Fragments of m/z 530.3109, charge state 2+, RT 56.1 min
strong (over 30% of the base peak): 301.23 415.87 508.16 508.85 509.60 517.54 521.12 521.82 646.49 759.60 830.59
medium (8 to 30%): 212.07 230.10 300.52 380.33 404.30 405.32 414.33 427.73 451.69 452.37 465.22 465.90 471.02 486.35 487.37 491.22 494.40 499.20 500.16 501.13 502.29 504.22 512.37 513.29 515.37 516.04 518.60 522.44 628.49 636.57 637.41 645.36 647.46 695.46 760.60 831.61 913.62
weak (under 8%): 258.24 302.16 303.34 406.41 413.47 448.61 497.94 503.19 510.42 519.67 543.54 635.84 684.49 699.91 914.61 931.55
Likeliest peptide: (+43.01)-SVAIEITRK
Probability: 0.90
Mods: carbamylation on the N-terminus | Error: -1.1 ppm | Backbone bonds with an ion: 7 of 8 | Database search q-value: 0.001
What each peak is: y2 = 303.34, y3 = 404.30, y4 = 517.54, y5 = 646.49, y6 = 759.60, y6^2+ = 380.33, y7 = 830.59, y7^2+ = 415.87, b2 = 230.10, b3 = 301.23, b4 = 414.33, b5 = 543.54, b8 = 913.62, a5 = 515.37, y5-H2O or a6 = 628.49, precursor-H2O^2+ = 521.12, y4 13C = 518.60, y5 13C = 647.46, y6 13C = 760.60, y7 13C = 831.61, b8 13C = 914.61

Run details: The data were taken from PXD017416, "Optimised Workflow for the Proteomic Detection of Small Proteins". Sample origin: Bacillus subtilis subsp. subtilis str. 168. Sample details: strain: 168 trp+; material: cells; extract: Lys-C digest; method: LTQ Orbitrap Elite, CID. The data were collected using CID fragmentation. MS2 resolution: low (0.5 m/z tolerance).